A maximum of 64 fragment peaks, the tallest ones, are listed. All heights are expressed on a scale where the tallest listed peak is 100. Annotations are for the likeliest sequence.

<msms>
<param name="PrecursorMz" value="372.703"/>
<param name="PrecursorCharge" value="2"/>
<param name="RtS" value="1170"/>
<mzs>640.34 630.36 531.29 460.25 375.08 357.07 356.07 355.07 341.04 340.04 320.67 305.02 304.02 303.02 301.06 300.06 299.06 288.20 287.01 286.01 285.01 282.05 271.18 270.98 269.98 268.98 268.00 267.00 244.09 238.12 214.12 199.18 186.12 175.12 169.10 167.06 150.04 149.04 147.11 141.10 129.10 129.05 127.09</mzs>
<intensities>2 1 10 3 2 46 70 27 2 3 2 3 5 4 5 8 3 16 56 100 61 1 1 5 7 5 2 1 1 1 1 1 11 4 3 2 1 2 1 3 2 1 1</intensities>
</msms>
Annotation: 175.12 is y1+; 288.20 is y2+; 460.25 is y4+; 531.29 is y5+; 630.36 is y6+; 214.12 is b2+; 271.18 is y2-NH3+; 186.12 is a2+
Best candidate: NVAGDLR (90%)
Theoretical neutral mass: 743.3926 Da | Explained intensity: 10% | Neutral mass: 743.391 Da | Residues the ladder does not order: G4-D5

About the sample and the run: Species of origin: Arabidopsis thaliana. Sample conditions: treatment: anti-FLAG immunoprecipitation. Enzymatic digestion was performed using trypsin. The measurements used Orbitrap Fusion Lumos as the mass spectrometer and HCD for fragmentation.